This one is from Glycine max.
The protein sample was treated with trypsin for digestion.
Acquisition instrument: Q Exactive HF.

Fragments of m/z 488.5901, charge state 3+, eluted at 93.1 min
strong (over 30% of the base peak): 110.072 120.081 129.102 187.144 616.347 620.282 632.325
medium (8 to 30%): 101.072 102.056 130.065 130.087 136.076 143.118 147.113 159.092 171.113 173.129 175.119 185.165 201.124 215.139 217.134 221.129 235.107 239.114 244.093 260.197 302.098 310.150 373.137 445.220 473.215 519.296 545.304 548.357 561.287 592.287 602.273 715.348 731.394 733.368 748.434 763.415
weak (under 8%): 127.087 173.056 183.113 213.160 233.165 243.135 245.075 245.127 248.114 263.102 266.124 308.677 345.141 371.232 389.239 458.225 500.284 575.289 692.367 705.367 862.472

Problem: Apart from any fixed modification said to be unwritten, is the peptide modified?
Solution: None.

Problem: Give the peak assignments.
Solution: E immonium = 102.06; H immonium = 110.07; F immonium = 120.08; y1-H2O+ = 129.10; y1-NH3+ = 130.09; Y immonium = 136.08; VA-CO internal = 143.12; y1+ = 147.11; VA internal = 171.11; GD internal = 173.06; LV-CO internal = 185.17; LV internal = 213.16; EL-CO internal = 215.14; AY internal = 235.11; b2+ = 239.11; EL internal = 243.14; AGD internal = 244.09; DE internal = 245.08; y2+ = 260.20; GDE internal = 302.10; b3+ = 310.15; y3-H2O+ = 371.23; AGDE internal = 373.14; y3+ = 389.24; a4+ = 445.22; b4+ = 473.22; y5+ = 561.29; a5+ = 592.29; b5-H2O+ = 602.27; b5+ = 620.28; y6+ = 632.33; y7+ = 731.39; b6+ = 733.37

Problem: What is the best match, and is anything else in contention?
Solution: HTAYFLVAGDELK [near certain, 99%]

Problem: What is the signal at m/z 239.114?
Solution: m/z 239.114 = b2+; the first 2 residues (HT), charge 1+.

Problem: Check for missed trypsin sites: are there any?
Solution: None present.

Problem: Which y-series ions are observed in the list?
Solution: y1, y2, y3, y5, y6 and y7.

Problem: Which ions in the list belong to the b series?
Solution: b2, b3, b4, b5 and b6.